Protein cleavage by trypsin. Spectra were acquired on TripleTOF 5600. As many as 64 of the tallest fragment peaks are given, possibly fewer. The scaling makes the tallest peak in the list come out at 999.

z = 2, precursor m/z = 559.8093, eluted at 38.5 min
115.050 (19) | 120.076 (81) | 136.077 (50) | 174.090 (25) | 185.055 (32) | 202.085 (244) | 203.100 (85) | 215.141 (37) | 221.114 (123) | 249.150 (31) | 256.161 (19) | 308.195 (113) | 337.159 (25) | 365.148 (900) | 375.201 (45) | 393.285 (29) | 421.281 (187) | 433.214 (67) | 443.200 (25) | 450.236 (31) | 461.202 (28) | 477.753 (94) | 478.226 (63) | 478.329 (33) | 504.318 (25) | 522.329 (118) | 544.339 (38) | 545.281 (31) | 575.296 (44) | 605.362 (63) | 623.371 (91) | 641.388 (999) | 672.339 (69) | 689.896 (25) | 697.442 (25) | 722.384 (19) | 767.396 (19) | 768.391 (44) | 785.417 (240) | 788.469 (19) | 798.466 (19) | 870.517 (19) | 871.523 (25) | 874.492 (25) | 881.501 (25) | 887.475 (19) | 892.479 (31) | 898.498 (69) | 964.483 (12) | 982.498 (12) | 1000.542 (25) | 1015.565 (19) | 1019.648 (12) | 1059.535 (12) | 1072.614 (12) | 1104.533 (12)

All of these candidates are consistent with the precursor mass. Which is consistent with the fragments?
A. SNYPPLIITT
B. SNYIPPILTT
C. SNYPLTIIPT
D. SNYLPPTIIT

SNYIPPILTT (B). The matched b and y ions number 6 for A, 9 for B, 3 for C and 6 for D.

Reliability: 0.99
Peak labels: 136.077 imm. Y | 174.090 a2 | 185.055 b2-17 | 202.085 b2 | 203.100 y2-18 | 215.141 internal-LT | 221.114 y2 | 365.148 b3 | 421.281 internal-IPPI | 450.236 a4 | 461.202 b4-17 | 478.226 b4 | 522.329 internal-PPILT | 544.339 y5 | 623.371 y6-18 | 641.388 y6 | 672.339 b6 | 767.396 b7-18 | 768.391 b7-17 | 785.417 b7 | 870.517 a8 | 898.498 b8